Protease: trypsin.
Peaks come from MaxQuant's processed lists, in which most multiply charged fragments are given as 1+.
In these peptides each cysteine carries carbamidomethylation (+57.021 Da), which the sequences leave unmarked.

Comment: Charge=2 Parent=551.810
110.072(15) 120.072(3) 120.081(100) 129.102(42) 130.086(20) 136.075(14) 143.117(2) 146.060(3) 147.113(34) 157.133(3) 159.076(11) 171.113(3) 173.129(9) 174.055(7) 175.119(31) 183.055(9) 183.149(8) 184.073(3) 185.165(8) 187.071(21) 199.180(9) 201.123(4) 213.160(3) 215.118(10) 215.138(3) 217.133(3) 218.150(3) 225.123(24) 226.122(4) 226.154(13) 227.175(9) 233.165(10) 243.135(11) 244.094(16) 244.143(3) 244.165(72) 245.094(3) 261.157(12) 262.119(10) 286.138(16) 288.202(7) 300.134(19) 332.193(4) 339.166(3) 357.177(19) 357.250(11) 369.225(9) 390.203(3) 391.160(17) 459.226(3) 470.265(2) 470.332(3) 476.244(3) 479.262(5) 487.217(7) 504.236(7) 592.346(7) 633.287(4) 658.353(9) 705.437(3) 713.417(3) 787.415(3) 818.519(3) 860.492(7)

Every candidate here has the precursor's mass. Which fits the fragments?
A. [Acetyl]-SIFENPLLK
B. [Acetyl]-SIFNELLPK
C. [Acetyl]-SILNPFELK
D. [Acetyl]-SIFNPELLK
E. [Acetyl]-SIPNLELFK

[Acetyl]-SIFNELLPK, labeled B. In terms of matched b and y ions, the counts are 7 for A, 9 for B, 4 for C, 6 for D and 3 for E.

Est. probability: 99%
Identified fragments:
120.08 immonium F
129.10 y1-H2O
130.09 y1-NH3
147.11 y1
199.18 LL-CO internal
215.14 a2
225.12 b2-H2O
226.15 y2-H2O
227.18 LL internal
233.17 IF-CO internal
243.14 b2
244.09 NE internal
244.17 y2
261.16 IF internal
262.12 FN internal
339.17 NEL-H2O internal
357.18 NEL internal
357.25 y3
390.20 b3
391.16 FNE internal
470.33 y4
487.22 b4-NH3
633.29 b5
713.42 y6
860.49 y7